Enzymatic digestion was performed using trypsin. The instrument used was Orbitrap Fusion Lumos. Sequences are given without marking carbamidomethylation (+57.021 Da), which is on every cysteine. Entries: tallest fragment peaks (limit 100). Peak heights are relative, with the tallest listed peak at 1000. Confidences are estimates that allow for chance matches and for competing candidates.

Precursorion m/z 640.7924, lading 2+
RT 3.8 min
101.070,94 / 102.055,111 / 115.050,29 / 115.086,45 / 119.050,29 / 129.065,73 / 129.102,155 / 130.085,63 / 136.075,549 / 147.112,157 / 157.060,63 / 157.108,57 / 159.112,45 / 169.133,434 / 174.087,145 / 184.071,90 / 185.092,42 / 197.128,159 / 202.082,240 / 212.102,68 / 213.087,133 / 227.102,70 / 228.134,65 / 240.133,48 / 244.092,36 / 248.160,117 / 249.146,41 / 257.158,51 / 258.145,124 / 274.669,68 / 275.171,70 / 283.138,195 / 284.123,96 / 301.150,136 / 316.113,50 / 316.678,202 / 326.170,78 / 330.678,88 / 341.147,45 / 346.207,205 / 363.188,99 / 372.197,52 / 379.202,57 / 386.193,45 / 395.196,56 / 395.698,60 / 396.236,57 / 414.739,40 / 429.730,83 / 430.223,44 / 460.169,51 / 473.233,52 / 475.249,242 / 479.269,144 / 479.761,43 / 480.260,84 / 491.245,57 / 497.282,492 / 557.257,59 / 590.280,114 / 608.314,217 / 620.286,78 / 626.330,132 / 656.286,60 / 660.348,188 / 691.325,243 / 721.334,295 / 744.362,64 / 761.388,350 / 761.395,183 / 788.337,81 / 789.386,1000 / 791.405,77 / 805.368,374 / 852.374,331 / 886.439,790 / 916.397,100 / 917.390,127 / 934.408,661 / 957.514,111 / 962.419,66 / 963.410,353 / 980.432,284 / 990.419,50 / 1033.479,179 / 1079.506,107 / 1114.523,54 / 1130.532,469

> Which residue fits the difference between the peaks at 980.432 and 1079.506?
Observed 99.074, residue mass 99.068, matched to valine (V).

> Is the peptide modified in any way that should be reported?
No reportable modification.

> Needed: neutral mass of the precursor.
The expression (m/z − 1.00728) × 2 evaluates to 1279.570 Da.

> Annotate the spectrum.
y8-NH3 963.410 | y7 852.374 | y6 721.334 | y8 980.432 | b2 202.082 | b3-H2O 283.138 | y1 147.112 | y1-H2O 129.102 | a2 174.087 | b3 301.150 | y2 248.160 | immonium E 102.055 | y9 1079.506 | y3 363.188 | b3-NH3 284.123 | immonium Q 101.070 | b2-H2O 184.071 | y5 620.286 | y8-H2O 962.419 | y1-NH3 130.085 | y4 491.245 | y4-H2O 473.233

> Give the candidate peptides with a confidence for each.
1. NSVQMTEQDTK - 99%

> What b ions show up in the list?
b2 and b3.

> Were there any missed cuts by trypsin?
No, none.

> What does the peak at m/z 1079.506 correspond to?
The signal at m/z 1079.506 is annotated y9: the last 9 residues (VQMTEQDTK), charge 1+.

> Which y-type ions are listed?
y1, y2, y3, y4, y5, y6, y7, y8 and y9.